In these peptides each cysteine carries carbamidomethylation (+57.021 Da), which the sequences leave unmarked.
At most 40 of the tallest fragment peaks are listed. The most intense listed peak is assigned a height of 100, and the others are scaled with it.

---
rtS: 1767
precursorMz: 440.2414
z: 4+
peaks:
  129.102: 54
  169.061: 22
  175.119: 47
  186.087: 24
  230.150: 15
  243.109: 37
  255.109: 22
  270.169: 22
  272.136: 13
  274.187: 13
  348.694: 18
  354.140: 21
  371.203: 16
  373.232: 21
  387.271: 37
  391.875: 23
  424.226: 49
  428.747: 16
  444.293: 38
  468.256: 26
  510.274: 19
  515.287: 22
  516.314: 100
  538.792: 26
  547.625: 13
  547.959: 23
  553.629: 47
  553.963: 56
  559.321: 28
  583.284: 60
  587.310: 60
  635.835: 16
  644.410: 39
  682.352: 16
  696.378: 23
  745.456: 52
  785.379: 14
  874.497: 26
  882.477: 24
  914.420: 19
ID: VDRPVDTTETKEIVR 99%
Calculated monoisotopic mass: 1756.9319 Da | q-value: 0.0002 | Order taken from the database: V5-D6
Peak labels: y1 (175.119), int TK (230.150), int DR (272.136), y2 (274.187), b3 (371.203), y6(2+) (373.232), y3 (387.271), y7-H2O(2+) (428.747), b4 (468.256), y13(3+) (515.287), y4 (516.314), y14(3+) (553.629), y14(3+) iso1 (553.963), y10-H2O(2+) (587.310), y5 (644.410), b6 (682.352), y6 (745.456), y7 (874.497)
Looks chimeric with: EGGQLPPGHSVHDGVLR [z=4] - y4 (444.293), y5 (559.321), y6 (696.378), y8 (882.477)

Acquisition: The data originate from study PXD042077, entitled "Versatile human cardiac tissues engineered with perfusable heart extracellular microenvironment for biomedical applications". The analysed material came from Sus scrofa domesticus. Experimental condition: material: decellularized heart extracellular matrix hydrogel. Peptides were generated by digestion with trypsin. The mass spectrometer used was Q Exactive HF, with HCD as the fragmentation method.